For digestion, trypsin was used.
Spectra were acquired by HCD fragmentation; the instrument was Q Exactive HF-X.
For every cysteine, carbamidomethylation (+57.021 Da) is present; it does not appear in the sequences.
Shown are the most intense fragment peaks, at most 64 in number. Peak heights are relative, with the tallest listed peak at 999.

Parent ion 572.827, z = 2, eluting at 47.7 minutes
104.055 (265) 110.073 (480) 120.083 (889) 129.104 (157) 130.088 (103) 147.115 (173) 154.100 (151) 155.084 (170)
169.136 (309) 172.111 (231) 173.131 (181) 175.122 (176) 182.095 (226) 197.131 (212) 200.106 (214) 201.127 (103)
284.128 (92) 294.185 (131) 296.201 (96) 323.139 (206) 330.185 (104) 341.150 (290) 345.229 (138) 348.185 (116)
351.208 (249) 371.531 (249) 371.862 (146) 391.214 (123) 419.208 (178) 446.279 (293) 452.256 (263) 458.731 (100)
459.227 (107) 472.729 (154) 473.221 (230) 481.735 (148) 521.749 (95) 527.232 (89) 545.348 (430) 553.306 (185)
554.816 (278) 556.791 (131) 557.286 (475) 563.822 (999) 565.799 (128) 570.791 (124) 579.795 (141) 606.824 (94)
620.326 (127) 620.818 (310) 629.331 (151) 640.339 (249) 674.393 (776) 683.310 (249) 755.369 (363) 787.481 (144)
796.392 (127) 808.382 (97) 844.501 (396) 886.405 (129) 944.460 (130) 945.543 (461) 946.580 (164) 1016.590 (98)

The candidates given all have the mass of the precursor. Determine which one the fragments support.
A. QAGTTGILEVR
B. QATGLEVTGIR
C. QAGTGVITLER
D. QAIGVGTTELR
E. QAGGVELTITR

Answer B: QATGLEVTGIR.

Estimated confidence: very high
Assignments:
563.822  precursor-18^2
674.393  y6
945.543  y9
545.348  y5
844.501  y8
446.279  y4
341.150  b4-17
172.111  a2
182.095  b2-18
200.106  b2
175.122  y1
787.481  y7
345.229  y3
1016.590  y10
284.128  b3-17